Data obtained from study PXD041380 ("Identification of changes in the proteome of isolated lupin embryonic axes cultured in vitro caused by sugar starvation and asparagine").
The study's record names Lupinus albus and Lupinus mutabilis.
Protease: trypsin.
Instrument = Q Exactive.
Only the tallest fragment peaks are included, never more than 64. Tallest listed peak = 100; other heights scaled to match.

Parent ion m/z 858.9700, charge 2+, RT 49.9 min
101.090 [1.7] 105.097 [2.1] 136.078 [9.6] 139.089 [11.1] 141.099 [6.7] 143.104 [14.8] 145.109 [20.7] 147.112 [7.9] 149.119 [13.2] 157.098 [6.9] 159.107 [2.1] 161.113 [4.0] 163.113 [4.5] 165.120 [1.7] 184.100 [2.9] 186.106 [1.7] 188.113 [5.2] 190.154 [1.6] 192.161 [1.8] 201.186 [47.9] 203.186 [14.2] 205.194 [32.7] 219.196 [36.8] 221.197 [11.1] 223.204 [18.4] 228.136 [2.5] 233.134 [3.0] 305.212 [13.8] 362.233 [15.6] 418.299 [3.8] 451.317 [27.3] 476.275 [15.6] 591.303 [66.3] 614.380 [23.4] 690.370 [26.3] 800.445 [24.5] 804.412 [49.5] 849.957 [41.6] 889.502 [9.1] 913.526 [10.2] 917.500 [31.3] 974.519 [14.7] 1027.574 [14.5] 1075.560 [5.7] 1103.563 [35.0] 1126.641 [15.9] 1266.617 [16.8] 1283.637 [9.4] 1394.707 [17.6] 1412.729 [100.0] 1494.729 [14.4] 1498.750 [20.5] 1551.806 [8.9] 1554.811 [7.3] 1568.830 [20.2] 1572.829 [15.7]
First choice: no reliable match
Observed mass: 1715.925 Da